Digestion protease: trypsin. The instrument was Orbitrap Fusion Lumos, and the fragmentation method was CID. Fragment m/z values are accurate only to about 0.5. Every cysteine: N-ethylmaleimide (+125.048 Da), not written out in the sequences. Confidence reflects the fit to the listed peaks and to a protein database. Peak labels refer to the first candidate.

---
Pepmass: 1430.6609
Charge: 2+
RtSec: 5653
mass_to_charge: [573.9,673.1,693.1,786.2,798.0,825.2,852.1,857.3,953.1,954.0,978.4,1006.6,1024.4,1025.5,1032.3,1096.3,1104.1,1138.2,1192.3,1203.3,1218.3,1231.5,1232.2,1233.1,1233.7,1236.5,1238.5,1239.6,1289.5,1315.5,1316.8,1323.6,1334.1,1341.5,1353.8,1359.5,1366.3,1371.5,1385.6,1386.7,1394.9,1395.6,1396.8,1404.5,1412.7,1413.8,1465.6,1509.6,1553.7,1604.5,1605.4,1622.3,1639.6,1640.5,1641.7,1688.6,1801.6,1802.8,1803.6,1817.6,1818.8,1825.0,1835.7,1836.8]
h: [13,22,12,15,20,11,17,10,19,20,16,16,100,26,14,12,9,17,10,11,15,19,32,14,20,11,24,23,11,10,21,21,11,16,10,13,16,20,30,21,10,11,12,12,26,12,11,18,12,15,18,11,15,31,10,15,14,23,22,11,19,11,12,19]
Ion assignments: [(1024.4, "y10"), (1238.5, "y12"), (1465.6, "y14"), (1639.6, "y16"), (1802.8, "y17"), (1104.1, "y21^2"), (1835.7, "b16"), (693.1, "b6-NH3"), (1203.3, "b10-NH3"), (1289.5, "b11-H2O"), (1604.5, "b14-NH3"), (1818.8, "b16-NH3"), (1025.5, "y10 M+1"), (1239.6, "y12 M+1"), (1605.4, "b14-NH3 M+1"), (1803.6, "y17 M+1")]
Best candidate: QVFDYGSPYYSSNLTIATSSTDDSIK via the M+1 peak
Probability correct: 0.80
Close rivals: Q[Deamidated]VFDYGSPYYSSNLTIATSSTDDSIK (confidence 0.10)
A deamidated peptide is hard to tell from a heavier isotope of the unmodified one.
Neutral mass: 2859.307 Da (M+1 peak)